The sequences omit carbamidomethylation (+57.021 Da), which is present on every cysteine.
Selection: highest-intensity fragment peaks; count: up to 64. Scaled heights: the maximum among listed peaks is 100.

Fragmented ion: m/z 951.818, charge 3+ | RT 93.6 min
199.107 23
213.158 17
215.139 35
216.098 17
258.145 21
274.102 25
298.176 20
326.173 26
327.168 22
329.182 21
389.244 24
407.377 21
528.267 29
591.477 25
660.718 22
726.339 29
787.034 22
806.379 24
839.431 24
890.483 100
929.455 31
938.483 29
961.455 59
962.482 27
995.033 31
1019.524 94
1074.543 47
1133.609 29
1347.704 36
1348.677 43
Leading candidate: VDTGDYTILPTSELN(deam)TLEGTLTELEK (weak); VDTGDYTILPTSELNTLEGTLTELEK as its M+1 isotope (very weak)
Assigned peaks under the best match:
  890.48 y8+
  1019.52 y9+
  1348.68 y12+
  215.14 int. TI
  929.46 y17-H2O++
  995.03 y18++
  938.48 y17++
  528.27 int. PTSEL
  389.24 y3+
  839.43 y15++
  199.11 int. PT
  258.15 y2-H2O+

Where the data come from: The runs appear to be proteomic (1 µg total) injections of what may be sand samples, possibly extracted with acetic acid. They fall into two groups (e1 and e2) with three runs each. Proteolysis was carried out with trypsin. The spectra were recorded with HCD fragmentation.